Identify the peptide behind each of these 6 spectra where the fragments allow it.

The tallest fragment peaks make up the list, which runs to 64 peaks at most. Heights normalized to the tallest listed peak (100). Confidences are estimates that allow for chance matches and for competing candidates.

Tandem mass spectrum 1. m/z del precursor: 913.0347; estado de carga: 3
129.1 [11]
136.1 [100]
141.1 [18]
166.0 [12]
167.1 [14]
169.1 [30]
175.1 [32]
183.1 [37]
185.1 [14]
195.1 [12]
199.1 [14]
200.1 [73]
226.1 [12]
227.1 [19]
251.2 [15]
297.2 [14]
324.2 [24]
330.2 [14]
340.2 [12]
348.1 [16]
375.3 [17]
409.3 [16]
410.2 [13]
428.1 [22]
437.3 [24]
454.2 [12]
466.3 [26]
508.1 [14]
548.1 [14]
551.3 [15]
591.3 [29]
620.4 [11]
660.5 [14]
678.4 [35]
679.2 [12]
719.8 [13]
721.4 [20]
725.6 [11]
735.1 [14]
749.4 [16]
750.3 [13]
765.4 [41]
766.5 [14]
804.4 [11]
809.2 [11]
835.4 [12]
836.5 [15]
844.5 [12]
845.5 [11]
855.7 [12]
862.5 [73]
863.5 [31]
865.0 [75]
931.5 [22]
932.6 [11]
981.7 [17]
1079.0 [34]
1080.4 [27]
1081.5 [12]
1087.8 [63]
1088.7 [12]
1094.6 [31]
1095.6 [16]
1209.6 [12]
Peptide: AQPAPPELNS[Phospho]ESEDYS[Phospho]PSSSETVR (60%); else AQPAPPELNSES[Phospho]EDYS[Phospho]PSSSETVR (40%)
Same sequence; the site is what is uncertain.
Assignments (first sequence):
129.1 [11] unassigned
136.1 [100] Y immonium
141.1 [18] unassigned
166.0 [12] unassigned
167.1 [14] unassigned
169.1 [30] unassigned
175.1 [32] y1
183.1 [37] b2-NH3
185.1 [14] unassigned
195.1 [12] unassigned
199.1 [14] unassigned
200.1 [73] b2
226.1 [12] unassigned
227.1 [19] unassigned
251.2 [15] unassigned
297.2 [14] b3
324.2 [24] unassigned
330.2 [14] unassigned
340.2 [12] unassigned
348.1 [16] unassigned
375.3 [17] y3
409.3 [16] unassigned
410.2 [13] unassigned
428.1 [22] unassigned
437.3 [24] a5
454.2 [12] unassigned
466.3 [26] y9-H3PO4^2
508.1 [14] unassigned
548.1 [14] unassigned
551.3 [15] unassigned
591.3 [29] y5
620.4 [11] unassigned
660.5 [14] unassigned
678.4 [35] y6
679.2 [12] y6 isotope
719.8 [13] unassigned
721.4 [20] unassigned
725.6 [11] unassigned
735.1 [14] unassigned
749.4 [16] unassigned
750.3 [13] unassigned
765.4 [41] y7
766.5 [14] y7 isotope
804.4 [11] b8
809.2 [11] unassigned
835.4 [12] unassigned
836.5 [15] unassigned
844.5 [12] unassigned
845.5 [11] unassigned
855.7 [12] unassigned
862.5 [73] y8
863.5 [31] y8 isotope
865.0 [75] unassigned
931.5 [22] y9-H3PO4
932.6 [11] y9-H3PO4 isotope
981.7 [17] b18-H3PO4^2
1079.0 [34] unassigned
1080.4 [27] unassigned
1081.5 [12] unassigned
1087.8 [63] unassigned
1088.7 [12] unassigned
1094.6 [31] y10-H3PO4
1095.6 [16] y10-H3PO4 isotope
1209.6 [12] y11-H3PO4

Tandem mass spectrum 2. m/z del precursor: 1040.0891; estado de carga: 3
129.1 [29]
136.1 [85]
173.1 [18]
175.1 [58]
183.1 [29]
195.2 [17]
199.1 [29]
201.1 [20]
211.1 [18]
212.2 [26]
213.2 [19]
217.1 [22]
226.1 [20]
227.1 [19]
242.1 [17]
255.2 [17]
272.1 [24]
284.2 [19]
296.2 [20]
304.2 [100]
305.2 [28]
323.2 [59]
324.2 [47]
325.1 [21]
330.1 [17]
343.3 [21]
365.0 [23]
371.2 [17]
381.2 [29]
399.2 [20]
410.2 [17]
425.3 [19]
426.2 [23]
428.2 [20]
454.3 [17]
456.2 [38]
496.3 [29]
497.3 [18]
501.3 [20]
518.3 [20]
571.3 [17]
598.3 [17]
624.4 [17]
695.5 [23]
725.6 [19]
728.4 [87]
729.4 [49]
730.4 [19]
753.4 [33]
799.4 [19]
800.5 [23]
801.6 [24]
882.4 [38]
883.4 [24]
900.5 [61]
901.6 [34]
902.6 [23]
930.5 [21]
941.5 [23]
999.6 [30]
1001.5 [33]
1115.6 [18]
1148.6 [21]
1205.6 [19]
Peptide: not identified

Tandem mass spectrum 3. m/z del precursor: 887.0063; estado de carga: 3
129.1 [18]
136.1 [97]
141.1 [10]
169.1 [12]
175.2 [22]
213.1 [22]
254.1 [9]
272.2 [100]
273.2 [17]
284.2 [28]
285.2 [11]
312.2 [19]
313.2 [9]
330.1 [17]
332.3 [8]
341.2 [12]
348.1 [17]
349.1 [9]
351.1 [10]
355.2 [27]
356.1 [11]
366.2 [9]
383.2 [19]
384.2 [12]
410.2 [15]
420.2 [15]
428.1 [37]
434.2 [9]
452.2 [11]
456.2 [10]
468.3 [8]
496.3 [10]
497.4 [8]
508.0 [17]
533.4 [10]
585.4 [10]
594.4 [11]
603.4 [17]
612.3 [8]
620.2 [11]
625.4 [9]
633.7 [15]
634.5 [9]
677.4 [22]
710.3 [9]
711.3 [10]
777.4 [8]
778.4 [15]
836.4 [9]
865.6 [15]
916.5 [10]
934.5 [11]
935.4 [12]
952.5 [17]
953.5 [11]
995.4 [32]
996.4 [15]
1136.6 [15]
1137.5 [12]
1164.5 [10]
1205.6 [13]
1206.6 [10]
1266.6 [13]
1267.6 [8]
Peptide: S[Phospho]NS[Phospho]TETLS[Phospho]PAKS[Phospho]PSSSTGSIASSR (40%); else S[Phospho]NSTET[Phospho]LS[Phospho]PAKS[Phospho]PSSSTGSIASSR (20%); else S[Phospho]NST[Phospho]ETLS[Phospho]PAKS[Phospho]PSSSTGSIASSR (15%); else SNS[Phospho]T[Phospho]ETLS[Phospho]PAKS[Phospho]PSSSTGSIASSR (5%)
Same sequence; the site is what is uncertain.
Assignments (first sequence):
129.1 [18] unassigned
136.1 [97] unassigned
141.1 [10] unassigned
169.1 [12] unassigned
175.2 [22] y1
213.1 [22] unassigned
254.1 [9] a2
272.2 [100] unassigned
273.2 [17] unassigned
284.2 [28] unassigned
285.2 [11] unassigned
312.2 [19] unassigned
313.2 [9] unassigned
330.1 [17] unassigned
332.3 [8] unassigned
341.2 [12] unassigned
348.1 [17] unassigned
349.1 [9] unassigned
351.1 [10] b3-H3PO4
355.2 [27] unassigned
356.1 [11] unassigned
366.2 [9] unassigned
383.2 [19] unassigned
384.2 [12] unassigned
410.2 [15] unassigned
420.2 [15] y4
428.1 [37] unassigned
434.2 [9] unassigned
452.2 [11] b4-H3PO4
456.2 [10] unassigned
468.3 [8] unassigned
496.3 [10] unassigned
497.4 [8] unassigned
508.0 [17] unassigned
533.4 [10] y5
585.4 [10] unassigned
594.4 [11] unassigned
603.4 [17] unassigned
612.3 [8] unassigned
620.2 [11] y6
625.4 [9] unassigned
633.7 [15] unassigned
634.5 [9] unassigned
677.4 [22] y7
710.3 [9] unassigned
711.3 [10] unassigned
777.4 [8] unassigned
778.4 [15] y8
836.4 [9] unassigned
865.6 [15] y9
916.5 [10] unassigned
934.5 [11] y10-H2O
935.4 [12] y10-NH3
952.5 [17] y10
953.5 [11] y10 isotope
995.4 [32] unassigned
996.4 [15] unassigned
1136.6 [15] y12
1137.5 [12] y12 isotope
1164.5 [10] unassigned
1205.6 [13] y13-H3PO4
1206.6 [10] y13-H3PO4 isotope
1266.6 [13] unassigned
1267.6 [8] unassigned

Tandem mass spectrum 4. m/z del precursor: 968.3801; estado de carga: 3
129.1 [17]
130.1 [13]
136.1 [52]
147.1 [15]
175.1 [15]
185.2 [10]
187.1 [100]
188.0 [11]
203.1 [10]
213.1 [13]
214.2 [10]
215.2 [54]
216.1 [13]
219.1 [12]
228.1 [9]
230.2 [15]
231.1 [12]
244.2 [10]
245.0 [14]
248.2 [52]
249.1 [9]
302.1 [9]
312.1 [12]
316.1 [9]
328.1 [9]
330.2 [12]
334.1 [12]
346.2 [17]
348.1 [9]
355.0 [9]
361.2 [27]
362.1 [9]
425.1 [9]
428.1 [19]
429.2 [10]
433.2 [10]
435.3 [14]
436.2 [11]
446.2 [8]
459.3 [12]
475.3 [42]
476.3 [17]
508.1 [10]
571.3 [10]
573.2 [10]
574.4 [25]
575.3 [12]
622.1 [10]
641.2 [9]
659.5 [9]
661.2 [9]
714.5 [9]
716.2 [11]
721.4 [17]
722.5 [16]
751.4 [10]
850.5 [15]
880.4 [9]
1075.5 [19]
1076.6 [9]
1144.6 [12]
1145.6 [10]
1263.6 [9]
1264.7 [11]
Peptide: DVMSDETNNEETES[Phospho]PS[Phospho]QEFVNITK (65%); else DVMSDETNNEET[Phospho]ESPS[Phospho]QEFVNITK (10%); else DVMSDET[Phospho]NNEETESPS[Phospho]QEFVNITK (5%); else DVMSDETNNEET[Phospho]ES[Phospho]PSQEFVNITK (5%)
Same sequence; the site is what is uncertain.
Assignments (first sequence):
129.1 [17] y1-H2O
130.1 [13] unassigned
136.1 [52] unassigned
147.1 [15] y1
175.1 [15] unassigned
185.2 [10] unassigned
187.1 [100] a2
188.0 [11] unassigned
203.1 [10] unassigned
213.1 [13] unassigned
214.2 [10] unassigned
215.2 [54] b2
216.1 [13] unassigned
219.1 [12] unassigned
228.1 [9] unassigned
230.2 [15] unassigned
231.1 [12] unassigned
244.2 [10] unassigned
245.0 [14] unassigned
248.2 [52] y2
249.1 [9] unassigned
302.1 [9] unassigned
312.1 [12] unassigned
316.1 [9] unassigned
328.1 [9] b3-H2O
330.2 [12] unassigned
334.1 [12] unassigned
346.2 [17] b3
348.1 [9] unassigned
355.0 [9] unassigned
361.2 [27] y3 or y6^2
362.1 [9] unassigned
425.1 [9] unassigned
428.1 [19] unassigned
429.2 [10] unassigned
433.2 [10] b4
435.3 [14] unassigned
436.2 [11] unassigned
446.2 [8] unassigned
459.3 [12] unassigned
475.3 [42] y4
476.3 [17] y4 isotope
508.1 [10] unassigned
571.3 [10] unassigned
573.2 [10] unassigned
574.4 [25] y5
575.3 [12] y5 isotope
622.1 [10] unassigned
641.2 [9] unassigned
659.5 [9] unassigned
661.2 [9] unassigned
714.5 [9] unassigned
716.2 [11] unassigned
721.4 [17] y6
722.5 [16] unassigned
751.4 [10] unassigned
850.5 [15] y7
880.4 [9] unassigned
1075.5 [19] unassigned
1076.6 [9] unassigned
1144.6 [12] y10-H3PO4
1145.6 [10] y9
1263.6 [9] unassigned
1264.7 [11] unassigned

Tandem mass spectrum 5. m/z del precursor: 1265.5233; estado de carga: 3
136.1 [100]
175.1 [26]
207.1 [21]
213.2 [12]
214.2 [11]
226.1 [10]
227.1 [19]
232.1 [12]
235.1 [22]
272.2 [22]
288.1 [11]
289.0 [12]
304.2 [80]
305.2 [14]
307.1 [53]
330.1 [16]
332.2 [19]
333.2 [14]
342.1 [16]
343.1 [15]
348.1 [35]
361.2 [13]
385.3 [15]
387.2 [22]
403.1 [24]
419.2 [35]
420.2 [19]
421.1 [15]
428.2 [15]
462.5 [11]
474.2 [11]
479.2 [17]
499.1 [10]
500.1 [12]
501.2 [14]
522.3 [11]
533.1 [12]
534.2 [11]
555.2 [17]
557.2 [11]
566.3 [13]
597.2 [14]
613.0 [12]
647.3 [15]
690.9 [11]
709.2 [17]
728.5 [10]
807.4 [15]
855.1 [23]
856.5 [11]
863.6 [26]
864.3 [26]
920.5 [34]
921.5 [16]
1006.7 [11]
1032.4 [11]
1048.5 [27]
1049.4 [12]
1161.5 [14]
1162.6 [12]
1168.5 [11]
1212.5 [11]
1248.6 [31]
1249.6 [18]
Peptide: no reliable match

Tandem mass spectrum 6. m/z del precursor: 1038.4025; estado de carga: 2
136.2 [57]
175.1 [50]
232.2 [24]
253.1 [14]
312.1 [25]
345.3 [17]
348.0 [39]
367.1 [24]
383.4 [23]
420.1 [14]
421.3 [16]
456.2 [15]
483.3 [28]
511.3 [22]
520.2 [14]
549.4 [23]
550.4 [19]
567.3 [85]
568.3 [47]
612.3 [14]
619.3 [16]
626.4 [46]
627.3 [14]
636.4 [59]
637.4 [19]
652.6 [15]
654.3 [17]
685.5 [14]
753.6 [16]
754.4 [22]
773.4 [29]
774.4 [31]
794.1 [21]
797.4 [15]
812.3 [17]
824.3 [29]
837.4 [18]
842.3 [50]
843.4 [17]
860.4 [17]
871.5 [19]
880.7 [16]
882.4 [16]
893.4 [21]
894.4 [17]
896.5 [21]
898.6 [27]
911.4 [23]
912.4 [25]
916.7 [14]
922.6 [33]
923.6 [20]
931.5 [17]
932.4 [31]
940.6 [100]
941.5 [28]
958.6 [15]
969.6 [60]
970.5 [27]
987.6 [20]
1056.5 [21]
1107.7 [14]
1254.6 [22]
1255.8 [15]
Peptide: STANHDSES[Phospho]PVHS[Phospho]PSAHR (85%); else STANHDS[Phospho]ESPVHS[Phospho]PSAHR (10%)
Same sequence; the site is what is uncertain.
Modified residues: phosphorylation on S9 and phosphorylation on S13
Elemental formula: C77H120N28O36P2
Intensity explained: 40%
Order not shown by the fragments: S1-H5, S7-E8, S9-V11, H12-S13, P14-S15
Assignments (first sequence):
136.2 [57] unassigned
175.1 [50] y1
232.2 [24] a3
253.1 [14] unassigned
312.1 [25] y2
345.3 [17] unassigned
348.0 [39] unassigned
367.1 [24] unassigned
383.4 [23] y3
420.1 [14] unassigned
421.3 [16] unassigned
456.2 [15] b9-H3PO4^2
483.3 [28] a5
511.3 [22] b5
520.2 [14] unassigned
549.4 [23] unassigned
550.4 [19] unassigned
567.3 [85] y5
568.3 [47] unassigned
612.3 [14] unassigned
619.3 [16] unassigned
626.4 [46] b6
627.3 [14] b6 isotope
636.4 [59] y6-H3PO4
637.4 [19] y6-H3PO4 isotope
652.6 [15] unassigned
654.3 [17] unassigned
685.5 [14] unassigned
753.6 [16] unassigned
754.4 [22] unassigned
773.4 [29] y7-H3PO4
774.4 [31] y13-H2O^2
794.1 [21] unassigned
797.4 [15] unassigned
812.3 [17] unassigned
824.3 [29] b8-H2O
837.4 [18] unassigned
842.3 [50] b8
843.4 [17] b8 isotope
860.4 [17] unassigned
871.5 [19] y7
880.7 [16] unassigned
882.4 [16] unassigned
893.4 [21] unassigned
894.4 [17] unassigned
896.5 [21] unassigned
898.6 [27] unassigned
911.4 [23] b9-H3PO4
912.4 [25] unassigned
916.7 [14] unassigned
922.6 [33] unassigned
923.6 [20] unassigned
931.5 [17] unassigned
932.4 [31] unassigned
940.6 [100] unassigned
941.5 [28] unassigned
958.6 [15] unassigned
969.6 [60] y9-H3PO4
970.5 [27] unassigned
987.6 [20] unassigned
1056.5 [21] unassigned
1107.7 [14] unassigned
1254.6 [22] unassigned
1255.8 [15] unassigned

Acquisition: The sample derives from Mus musculus. The spectra were recorded on Orbitrap Fusion Lumos. Low-resolution MS/MS; allow 0.5 m/z on fragment masses.